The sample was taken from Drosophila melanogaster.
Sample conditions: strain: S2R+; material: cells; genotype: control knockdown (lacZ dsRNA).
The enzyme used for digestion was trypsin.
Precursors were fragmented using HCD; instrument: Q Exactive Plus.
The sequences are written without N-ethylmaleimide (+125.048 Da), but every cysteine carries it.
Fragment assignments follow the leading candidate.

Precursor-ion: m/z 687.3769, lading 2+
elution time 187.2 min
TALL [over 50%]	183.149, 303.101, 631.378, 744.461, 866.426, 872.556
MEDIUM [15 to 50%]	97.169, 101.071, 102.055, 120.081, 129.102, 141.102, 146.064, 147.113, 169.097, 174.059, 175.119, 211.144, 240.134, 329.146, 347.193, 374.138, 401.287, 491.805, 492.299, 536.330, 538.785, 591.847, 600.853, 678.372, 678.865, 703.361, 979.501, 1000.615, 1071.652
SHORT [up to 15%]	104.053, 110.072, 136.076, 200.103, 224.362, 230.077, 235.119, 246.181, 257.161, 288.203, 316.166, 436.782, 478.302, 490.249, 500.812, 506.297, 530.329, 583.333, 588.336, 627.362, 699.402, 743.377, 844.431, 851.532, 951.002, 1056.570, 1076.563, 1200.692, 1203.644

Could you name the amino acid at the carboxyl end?
Arginine, R.

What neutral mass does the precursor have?
In daltons, 1372.739, from (m/z − 1.00728) × 2.

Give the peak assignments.
175.119 y1 +R, 288.203 y2 +L, 401.287 y3 +L, 530.329 y4 +E, 631.378 y5 +T, 744.461 y6 +L, 872.556 y7 +K, 436.782 y7^2, 1000.615 y8 +Q, 500.812 y8^2, 1071.652 y9 +A, 536.330 y9^2, 1200.692 y10 +E, 600.853 y10^2, 174.059 b1 +[+42.0106]-M, 303.101 b2 +E, 374.138 b3 +A, 743.377 b6 +QKL, 844.431 b7 +T, 491.805 y8-H2O^2, 492.299 y8-NH3^2, 591.847 y10-H2O^2, 146.064 a1, 678.372 precursor-H2O^2, 678.865 precursor-NH3^2, 200.103 int. AQ, 257.161 int. QK, 329.146 int. EAQ, 101.071 imm Q, 102.055 imm E, 104.053 imm M

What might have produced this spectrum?
[+42.0106]-MEAQKLTELLR, 99%